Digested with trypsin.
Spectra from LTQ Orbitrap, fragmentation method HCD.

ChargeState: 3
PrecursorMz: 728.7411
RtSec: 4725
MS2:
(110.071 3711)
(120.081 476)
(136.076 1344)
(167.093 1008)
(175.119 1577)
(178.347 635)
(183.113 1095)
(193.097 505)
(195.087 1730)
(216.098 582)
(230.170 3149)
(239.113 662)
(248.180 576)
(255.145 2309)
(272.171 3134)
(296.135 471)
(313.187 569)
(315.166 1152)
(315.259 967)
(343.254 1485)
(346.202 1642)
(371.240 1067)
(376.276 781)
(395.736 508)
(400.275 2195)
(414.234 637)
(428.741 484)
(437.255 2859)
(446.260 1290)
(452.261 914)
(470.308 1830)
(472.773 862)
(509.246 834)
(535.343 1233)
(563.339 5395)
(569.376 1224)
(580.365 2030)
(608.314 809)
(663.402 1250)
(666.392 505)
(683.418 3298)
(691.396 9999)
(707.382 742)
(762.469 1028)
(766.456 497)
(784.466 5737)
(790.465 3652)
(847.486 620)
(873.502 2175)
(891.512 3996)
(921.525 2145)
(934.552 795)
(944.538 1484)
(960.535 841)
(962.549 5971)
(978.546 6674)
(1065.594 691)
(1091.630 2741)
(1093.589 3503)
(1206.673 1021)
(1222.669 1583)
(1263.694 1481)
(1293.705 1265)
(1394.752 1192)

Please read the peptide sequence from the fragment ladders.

Converting the precursor at m/z 728.7411 (3+) to neutral mass gives 2183.201 Da.

y ladder as read from the C-terminus, with water plus a proton (19.018) as the base:
y1 175.119: +156.101 = R
y2 272.171: +97.052 = P
y3 371.240: +99.069 = V
y4 470.308: +99.068 = V
y5 569.376: +99.068 = V
y6 683.418: +114.042 = N
y7 784.466: +101.048 = T
y8 921.525: +137.059 = H
y9 978.546: +57.021 = G
y10 1091.630: +113.084 = L/I
y11 1222.669: +131.039 = M
y12 1293.705: +71.036 = A
y13 1394.752: +101.047 = T
End of the y ladder to MH+: 789.46 = a gap, not read here

b series | from N-terminus | start H+ (1.007):
b1 343.254: +342.247 = L/I with the terminal +229.16
b2 400.275: +57.021 = G
b3 563.339: +163.064 = Y
b4 691.396: +128.057 = Q
b5 790.465: +99.069 = V
b6 891.512: +101.047 = T
b7 962.549: +71.037 = A
b8 1093.589: +131.040 = M
b9 1206.673: +113.084 = L/I
b10 1263.694: +57.021 = G

(tmt)-IGYQVTAMIGHTNVVVPR matches; calculated mass 2183.209 Da. The mass differences alone cannot distinguish L from I.

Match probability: 0.99
Peak labels: 691.396: b4; 978.546: y9; 962.549: b7; 784.466: y7; 563.339: b3; 891.512: b6; 110.071: H immonium; 790.465: b5; 1093.589: b8; 683.418: y6; 230.170: tag ion; 272.171: y2; 1091.630: y10; 255.145: y2-NH3; 400.275: b2; 873.502: b6-H2O; 921.525: y8; 470.308: y4; 195.087: internal GH; 1222.669: y11; 175.119: y1; 343.254: b1; 944.538: b7-H2O; 1263.694: b10; 136.076: Y immonium; 1293.705: y12; 663.402: a4; 535.343: a3; 569.376: y5; 1394.752: y13; 315.166: internal TNV; 371.240: y3; 762.469: a5; 1206.673: b9; 167.093: internal GH-CO; 315.259: a1; 452.261: y8-H2O++; 960.535: y9-H2O; 934.552: a7; 1065.594: a8; 239.113: internal HT; 414.234: internal TNVV; 216.098: internal TN; 313.187: internal NVV; 666.392: y6-NH3; 766.456: y7-H2O; 296.135: internal GHT